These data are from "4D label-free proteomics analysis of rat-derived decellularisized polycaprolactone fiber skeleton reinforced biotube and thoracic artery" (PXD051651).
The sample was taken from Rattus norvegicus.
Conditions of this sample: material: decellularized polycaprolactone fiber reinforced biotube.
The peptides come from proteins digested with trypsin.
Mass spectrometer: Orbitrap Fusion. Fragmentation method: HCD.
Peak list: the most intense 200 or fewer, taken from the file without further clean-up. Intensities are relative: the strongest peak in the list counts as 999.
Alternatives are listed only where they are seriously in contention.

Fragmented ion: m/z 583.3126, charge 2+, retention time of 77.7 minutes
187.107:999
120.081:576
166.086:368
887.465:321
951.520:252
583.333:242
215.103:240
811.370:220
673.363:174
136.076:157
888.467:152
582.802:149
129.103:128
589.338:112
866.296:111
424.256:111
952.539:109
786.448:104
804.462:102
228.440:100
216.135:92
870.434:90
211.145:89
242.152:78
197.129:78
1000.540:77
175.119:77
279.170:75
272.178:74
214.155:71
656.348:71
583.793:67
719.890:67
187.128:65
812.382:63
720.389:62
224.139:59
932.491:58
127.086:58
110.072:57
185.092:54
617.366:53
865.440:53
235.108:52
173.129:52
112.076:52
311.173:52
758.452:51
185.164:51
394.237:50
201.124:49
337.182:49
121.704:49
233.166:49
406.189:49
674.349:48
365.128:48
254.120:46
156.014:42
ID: DVFSKPVNIF
Certainty: 0.90
Theoretical neutral mass: 1164.6179 Da
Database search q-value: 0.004
Protein: Prostaglandin F2 receptor negative regulator (Ptgfrn, Q62786)
Position in protein: 533-542
Organism: Rattus norvegicus
Specificity: one end was not made by the enzyme
Stretches of unproven order: D1-V2, S4-K5, V7-N8
Peak assignments: 120.081 = Imm-F | 166.086 = y1 | 187.107 = a2 | 197.129 = PV internal | 215.103 = b2 | 216.135 = SK internal | 235.108 = FS internal | 279.170 = y2 | 311.173 = PVN internal | 424.256 = PVNI internal | 589.338 = y5 | 656.348 = b6-H2O | 674.349 = b6 | 786.448 = y7-H2O | 804.462 = y7 | 870.434 = b8-NH3 | 887.465 = b8 | 888.467 = b8 13C | 951.520 = y8 | 1000.540 = b9